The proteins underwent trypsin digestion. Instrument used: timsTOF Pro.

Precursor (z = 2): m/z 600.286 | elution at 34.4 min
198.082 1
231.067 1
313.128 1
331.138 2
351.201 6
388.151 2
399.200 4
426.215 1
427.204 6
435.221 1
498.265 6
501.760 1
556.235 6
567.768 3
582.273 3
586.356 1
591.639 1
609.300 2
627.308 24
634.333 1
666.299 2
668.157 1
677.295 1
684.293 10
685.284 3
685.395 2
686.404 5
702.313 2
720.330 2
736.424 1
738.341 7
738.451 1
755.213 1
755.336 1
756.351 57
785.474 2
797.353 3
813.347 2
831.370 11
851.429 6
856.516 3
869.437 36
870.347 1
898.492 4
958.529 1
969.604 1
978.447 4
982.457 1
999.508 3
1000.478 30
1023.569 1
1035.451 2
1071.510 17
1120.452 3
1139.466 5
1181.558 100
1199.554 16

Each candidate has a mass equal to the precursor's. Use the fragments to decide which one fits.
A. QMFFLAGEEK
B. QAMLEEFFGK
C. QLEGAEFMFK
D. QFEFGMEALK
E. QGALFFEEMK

B - QAMLEEFFGK. Totals of matched b and y ions: 1 for A, 10 for B, 1 for C, 1 for D and 1 for E.

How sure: confident
Ions assigned:
ion	m/z
y6	756.351
y7	869.437
y8	1000.478
y5	627.308
y9	1071.510
b7-H2O	831.370
b6-H2O	684.293
y6-H2O	738.341
b4-NH3	427.204
y7-H2O	851.429
y3	351.201
b5-NH3	556.235
y4	498.265
b8-H2O	978.447
b6-NH3	685.284
y5-H2O	609.300
b9-H2O	1035.451
b6	702.313
b3	331.138
b3-H2O	313.128
y7++	435.221
y8-H2O	982.457
b4-H2O	426.215